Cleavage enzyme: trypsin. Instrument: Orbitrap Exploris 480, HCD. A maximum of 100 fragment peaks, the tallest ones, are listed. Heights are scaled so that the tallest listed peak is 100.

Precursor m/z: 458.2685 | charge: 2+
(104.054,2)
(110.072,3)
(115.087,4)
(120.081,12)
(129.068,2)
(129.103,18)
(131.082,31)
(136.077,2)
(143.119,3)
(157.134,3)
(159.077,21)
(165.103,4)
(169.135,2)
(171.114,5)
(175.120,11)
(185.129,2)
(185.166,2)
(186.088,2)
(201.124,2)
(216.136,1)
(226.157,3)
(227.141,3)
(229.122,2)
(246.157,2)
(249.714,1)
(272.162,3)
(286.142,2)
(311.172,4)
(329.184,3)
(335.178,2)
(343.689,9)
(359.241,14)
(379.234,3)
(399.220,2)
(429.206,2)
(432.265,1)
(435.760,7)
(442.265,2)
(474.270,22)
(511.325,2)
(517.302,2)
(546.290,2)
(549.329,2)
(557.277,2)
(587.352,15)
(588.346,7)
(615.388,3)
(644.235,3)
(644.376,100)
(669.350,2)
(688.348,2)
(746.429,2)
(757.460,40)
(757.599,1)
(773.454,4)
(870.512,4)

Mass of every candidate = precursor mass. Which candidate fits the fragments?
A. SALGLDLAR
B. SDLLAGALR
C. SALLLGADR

Selected: A, SALGLDLAR. b and y ions matched to peaks: 12 for A, 2 for B and 6 for C.

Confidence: firm
Explained peaks: 175.120 y1 +R | 246.157 y2 +A | 359.241 y3 +L | 474.270 y4 +D | 587.352 y5 +L | 644.376 y6 +G | 757.460 y7 +L | 379.234 y7^2 | 159.077 b2 +SA | 272.162 b3 +L | 329.184 b4 +G | 442.265 b5 +L | 229.122 y4-17^2 | 311.172 b4-18 | 131.082 a2 | 143.119 internal LG-28 | 157.134 internal AL-28 | 171.114 internal LG | 185.129 internal AL | 286.142 internal GLD